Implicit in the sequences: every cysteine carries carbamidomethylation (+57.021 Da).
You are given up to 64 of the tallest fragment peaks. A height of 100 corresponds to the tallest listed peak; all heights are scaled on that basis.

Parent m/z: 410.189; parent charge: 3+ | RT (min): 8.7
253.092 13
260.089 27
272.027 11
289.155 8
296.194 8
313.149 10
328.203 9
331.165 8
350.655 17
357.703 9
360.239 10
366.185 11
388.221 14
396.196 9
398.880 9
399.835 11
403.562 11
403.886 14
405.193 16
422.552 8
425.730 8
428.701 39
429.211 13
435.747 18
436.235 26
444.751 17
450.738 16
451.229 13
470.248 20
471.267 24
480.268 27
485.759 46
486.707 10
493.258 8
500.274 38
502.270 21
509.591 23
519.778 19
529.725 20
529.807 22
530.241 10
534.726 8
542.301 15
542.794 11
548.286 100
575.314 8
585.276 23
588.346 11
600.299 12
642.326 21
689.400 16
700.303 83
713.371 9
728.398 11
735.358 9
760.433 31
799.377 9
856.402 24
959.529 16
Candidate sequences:
  GLSDGVDDSHAR | very high, 99%
Modifications: none
Formula: C48H77N17O21
Theoretical neutral mass: 1227.5480 Da
Explained intensity: 25%
Bond coverage: 6 of 11
Source protein: Exodeoxyribonuclease III (BHS09_25950, A0AAE6G365)
Protein positions: 79-90
Protein's organism: Myxococcus xanthus
Neutral mass: 1227.545 Da
Peak identities: 470.248: y4; 585.276: y5 +D; 700.303: y6 +D; 350.655: y6++; 799.377: y7 +V; 856.402: y8 +G; 428.701: y8++; 529.725: y10++ +SD; 366.185: y3-NH3; 260.089: int. SDG

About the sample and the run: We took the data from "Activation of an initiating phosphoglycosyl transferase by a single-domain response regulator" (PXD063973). Sampled organism(s): Myxococcus xanthus DK 1622. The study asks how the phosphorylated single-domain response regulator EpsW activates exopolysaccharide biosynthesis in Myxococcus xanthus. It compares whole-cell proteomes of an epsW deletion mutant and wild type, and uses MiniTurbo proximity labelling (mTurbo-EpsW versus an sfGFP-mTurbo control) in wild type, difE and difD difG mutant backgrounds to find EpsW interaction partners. Conditions of this sample: strain: DK1622 background; material: cells. For digestion, trypsin was used. Spectra were recorded on Orbitrap Exploris 480 using HCD fragmentation.